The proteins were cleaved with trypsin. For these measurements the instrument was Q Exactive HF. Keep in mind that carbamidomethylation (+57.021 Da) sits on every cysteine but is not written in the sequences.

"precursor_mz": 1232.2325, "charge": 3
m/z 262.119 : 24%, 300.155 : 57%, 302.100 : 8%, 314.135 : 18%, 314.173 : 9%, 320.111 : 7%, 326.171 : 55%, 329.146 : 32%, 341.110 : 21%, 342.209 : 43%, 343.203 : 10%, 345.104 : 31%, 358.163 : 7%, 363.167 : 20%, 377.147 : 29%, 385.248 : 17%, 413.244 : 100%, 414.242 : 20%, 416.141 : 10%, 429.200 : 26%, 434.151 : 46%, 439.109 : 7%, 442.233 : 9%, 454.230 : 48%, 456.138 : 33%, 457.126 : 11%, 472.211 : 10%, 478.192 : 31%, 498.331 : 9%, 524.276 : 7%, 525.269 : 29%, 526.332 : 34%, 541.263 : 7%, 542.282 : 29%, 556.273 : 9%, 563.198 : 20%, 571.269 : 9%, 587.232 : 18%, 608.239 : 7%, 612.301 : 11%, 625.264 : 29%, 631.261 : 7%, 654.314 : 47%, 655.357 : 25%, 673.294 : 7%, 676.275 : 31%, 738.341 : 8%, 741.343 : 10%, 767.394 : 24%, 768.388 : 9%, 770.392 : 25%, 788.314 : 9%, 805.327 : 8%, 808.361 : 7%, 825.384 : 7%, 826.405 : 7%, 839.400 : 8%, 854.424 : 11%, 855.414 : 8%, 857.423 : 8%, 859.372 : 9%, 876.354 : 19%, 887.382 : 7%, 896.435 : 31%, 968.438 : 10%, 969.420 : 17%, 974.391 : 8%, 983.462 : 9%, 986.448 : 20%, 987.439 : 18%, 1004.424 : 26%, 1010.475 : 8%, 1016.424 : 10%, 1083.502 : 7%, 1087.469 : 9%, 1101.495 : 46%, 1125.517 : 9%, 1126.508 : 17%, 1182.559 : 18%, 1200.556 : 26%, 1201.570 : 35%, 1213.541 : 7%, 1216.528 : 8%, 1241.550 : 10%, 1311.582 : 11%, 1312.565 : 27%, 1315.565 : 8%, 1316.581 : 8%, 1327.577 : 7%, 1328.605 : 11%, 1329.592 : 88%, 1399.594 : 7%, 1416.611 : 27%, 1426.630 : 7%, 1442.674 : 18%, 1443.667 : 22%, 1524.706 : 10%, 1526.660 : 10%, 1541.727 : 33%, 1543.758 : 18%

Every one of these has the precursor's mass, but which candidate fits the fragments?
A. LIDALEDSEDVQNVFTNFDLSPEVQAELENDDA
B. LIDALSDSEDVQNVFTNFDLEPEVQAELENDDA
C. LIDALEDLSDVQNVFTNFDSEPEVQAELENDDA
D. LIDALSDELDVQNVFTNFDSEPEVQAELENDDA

A (LIDALEDSEDVQNVFTNFDLSPEVQAELENDDA).

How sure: high
Explained peaks: {"320.111": "y3", "434.151": "y4", "563.198": "y5", "676.275": "y6", "805.327": "y7", "876.354": "y8", "1004.424": "y9", "1329.592": "y12", "1416.611": "y13", "342.209": "b3", "413.244": "b4", "526.332": "b5", "655.357": "b6", "770.392": "b7", "857.423": "b8", "986.448": "b9", "1101.495": "b10", "1200.556": "b11", "1328.605": "b12", "1442.674": "b13", "1541.727": "b14", "302.100": "y3-H2O", "416.141": "y4-H2O", "1312.565": "y12-NH3", "1399.594": "y13-NH3", "839.400": "b8-H2O", "968.438": "b9-H2O", "1083.502": "b10-H2O", "1182.559": "b11-H2O", "1311.582": "b12-NH3", "1524.706": "b14-NH3", "498.331": "a5", "262.119": "int(NF)", "300.155": "int(IDA)", "314.135": "int(SPE)", "314.173": "int(ALE)", "326.171": "int(PEV)", "329.146": "int(QAE)", "345.104": "int(NDD)", "358.163": "int(LED)", "363.167": "int(FTN)", "377.147": "int(NFD)", "429.200": "int(DALE)", "442.233": "int(QAEL)", "454.230": "int(PEVQ)", "478.192": "int(TNFD)", "525.269": "int(PEVQA)", "1443.667": "b13 13C"}